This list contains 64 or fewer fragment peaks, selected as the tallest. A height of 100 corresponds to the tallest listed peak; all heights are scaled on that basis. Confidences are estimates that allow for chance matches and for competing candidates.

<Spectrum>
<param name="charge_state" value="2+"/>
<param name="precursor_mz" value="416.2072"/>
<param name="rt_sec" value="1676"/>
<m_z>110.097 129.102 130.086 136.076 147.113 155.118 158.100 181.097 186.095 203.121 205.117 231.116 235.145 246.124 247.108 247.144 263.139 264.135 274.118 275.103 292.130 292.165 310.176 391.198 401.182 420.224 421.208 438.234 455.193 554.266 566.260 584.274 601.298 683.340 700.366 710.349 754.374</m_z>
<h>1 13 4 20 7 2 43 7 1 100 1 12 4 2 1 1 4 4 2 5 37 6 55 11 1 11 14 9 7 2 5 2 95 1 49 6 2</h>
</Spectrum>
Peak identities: y1+ +K at 147.113; y2+ +Y at 310.176; y3+ +Q at 438.234; y4+ +Y at 601.298; y5+ +V at 700.366; b2+ +MV at 231.116; y1-H2O+ at 129.102; y1-NH3+ at 130.086; y2-H2O+ at 292.165; y3-H2O+ at 420.224; y3-NH3+ at 421.208; y4-NH3+ at 584.274; y5-NH3+ at 683.340; a2+ at 203.121; int. VY-CO at 235.145; int. VY at 263.139; int. YQ-CO at 264.135; int. YQ at 292.130; int. VYQ at 391.198; int. YQY at 455.193; imm(Y) at 136.076
First choice: MVYQYK 99%
PTMs: none; Monoisotopic mass: 830.3997 Da; Precursor error: +0.2 ppm; Matched intensity: 85%; Backbone bonds with an ion: 5 of 5; Measured neutral mass: 830.400 Da

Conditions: Material from Homo sapiens was analysed. Dissociation method: HCD.